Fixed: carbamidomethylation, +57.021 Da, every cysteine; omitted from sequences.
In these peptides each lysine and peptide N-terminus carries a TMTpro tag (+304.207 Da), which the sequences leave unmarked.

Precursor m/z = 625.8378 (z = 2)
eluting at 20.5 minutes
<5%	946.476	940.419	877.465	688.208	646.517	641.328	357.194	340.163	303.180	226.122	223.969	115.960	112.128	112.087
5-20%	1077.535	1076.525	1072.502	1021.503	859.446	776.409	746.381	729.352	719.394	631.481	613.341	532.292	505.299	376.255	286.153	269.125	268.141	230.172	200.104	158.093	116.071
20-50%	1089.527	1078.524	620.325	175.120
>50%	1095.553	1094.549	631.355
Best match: AEDVGTAQR, almost certain
Theoretical neutral mass: 1249.6587 Da | Mass error: +1.9 ppm | Intensity explained: 49% | Bond coverage: 8 of 8 | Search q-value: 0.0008 | Protein: Caskin-1 (Caskin1, Q6P9K8)
Fragment ions:
* 112.087 = imm R-NH3
* 158.093 = y1-NH3
* 175.120 = y1
* 200.104 = internal AQ
* 286.153 = y2-NH3
* 303.180 = y2
* 357.194 = y3-NH3
* 376.255 = b1
* 505.299 = b2
* 532.292 = y5
* 613.341 = y6-H2O
* 620.325 = b3
* 631.355 = y6
* 719.394 = b4
* 729.352 = y7-NH3
* 746.381 = y7
* 776.409 = b5
* 859.446 = b6-H2O
* 877.465 = b6

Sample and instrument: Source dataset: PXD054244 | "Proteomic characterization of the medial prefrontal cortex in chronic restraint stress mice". Sample source (organism): Mus musculus. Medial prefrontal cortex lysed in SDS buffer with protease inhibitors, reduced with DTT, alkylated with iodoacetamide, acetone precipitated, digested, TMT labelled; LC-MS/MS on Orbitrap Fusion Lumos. Conditions of this sample: material: medial prefrontal cortex. The protease here was trypsin. Instrument: Orbitrap Fusion Lumos.